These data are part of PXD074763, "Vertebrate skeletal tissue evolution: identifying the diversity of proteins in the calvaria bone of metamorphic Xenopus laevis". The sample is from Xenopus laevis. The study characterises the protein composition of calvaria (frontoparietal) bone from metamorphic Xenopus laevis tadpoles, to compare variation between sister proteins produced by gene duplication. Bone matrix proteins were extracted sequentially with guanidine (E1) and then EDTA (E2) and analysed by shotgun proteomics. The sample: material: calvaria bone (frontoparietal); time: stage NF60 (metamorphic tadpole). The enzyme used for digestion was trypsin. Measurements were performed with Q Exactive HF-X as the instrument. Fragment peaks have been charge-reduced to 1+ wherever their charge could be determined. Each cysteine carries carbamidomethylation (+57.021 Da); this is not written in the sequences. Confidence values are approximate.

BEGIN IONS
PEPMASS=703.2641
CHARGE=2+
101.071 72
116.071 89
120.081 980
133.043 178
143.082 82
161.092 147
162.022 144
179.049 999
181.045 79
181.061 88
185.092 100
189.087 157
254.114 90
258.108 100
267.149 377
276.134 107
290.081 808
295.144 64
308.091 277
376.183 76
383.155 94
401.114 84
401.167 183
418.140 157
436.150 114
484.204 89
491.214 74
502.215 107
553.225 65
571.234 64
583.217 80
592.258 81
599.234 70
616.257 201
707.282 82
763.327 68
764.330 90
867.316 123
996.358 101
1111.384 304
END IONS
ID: FFDECDTDNDK [0.99]
Monoisotopic mass: 1404.5140 Da
Bond coverage: 7 of 10
From protein: SPARC (sparc.S, Q7ZXF8)
Position in protein: 266-276
Assigned peaks:
  120.081 immonium F
  133.043 immonium C(cam)
  267.149 a2
  295.144 b2
  376.183 y3
  491.214 y4
  592.258 y5
  707.282 y6
  867.316 y7
  996.358 y8
  1111.384 y9